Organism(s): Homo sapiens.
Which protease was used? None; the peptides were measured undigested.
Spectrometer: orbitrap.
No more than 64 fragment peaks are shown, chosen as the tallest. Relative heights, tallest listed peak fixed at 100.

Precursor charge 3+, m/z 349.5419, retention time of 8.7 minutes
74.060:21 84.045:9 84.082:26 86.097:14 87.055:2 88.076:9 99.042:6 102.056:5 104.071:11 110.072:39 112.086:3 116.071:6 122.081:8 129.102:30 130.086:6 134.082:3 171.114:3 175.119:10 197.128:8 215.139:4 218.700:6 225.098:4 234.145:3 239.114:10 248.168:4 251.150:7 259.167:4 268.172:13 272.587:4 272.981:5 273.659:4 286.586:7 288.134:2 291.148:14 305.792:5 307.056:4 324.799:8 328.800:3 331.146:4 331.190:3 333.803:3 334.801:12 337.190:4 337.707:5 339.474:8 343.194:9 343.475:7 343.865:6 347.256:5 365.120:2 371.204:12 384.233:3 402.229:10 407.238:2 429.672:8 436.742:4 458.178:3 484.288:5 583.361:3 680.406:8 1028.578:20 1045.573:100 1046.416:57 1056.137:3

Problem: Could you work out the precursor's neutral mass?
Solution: By the relation M = (m/z − 1.00728) × 3, M is 1045.604 Da.

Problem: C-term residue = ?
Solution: Lysine, K.

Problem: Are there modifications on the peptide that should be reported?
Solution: No.

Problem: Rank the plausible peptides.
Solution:
* HTKPVIHSK, 0.99

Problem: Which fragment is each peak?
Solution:
y1^2: 74.060
Imm-K-NH3: 84.082
Imm-L/I: 86.097
Imm-H: 110.072
y1-H2O: 129.102
y1-NH3: 130.086
y2: 234.145
b2: 239.114
b5-NH3^2: 273.659
parent-NH3^3: 343.865
y3: 371.204
b7^2: 407.238
y4: 484.288
y5: 583.361
y6: 680.406

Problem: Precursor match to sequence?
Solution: The calculated m/z equals 349.5417; accordingly, the error equals +0.6 ppm.

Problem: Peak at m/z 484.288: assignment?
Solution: m/z 484.288 corresponds to y4, i.e. the last 4 residues (IHSK), charge 1+.

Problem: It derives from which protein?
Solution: PHD finger protein 3 (PHF3, Q92576), residues 490 to 498.

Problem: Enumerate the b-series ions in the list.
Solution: b2 and b7.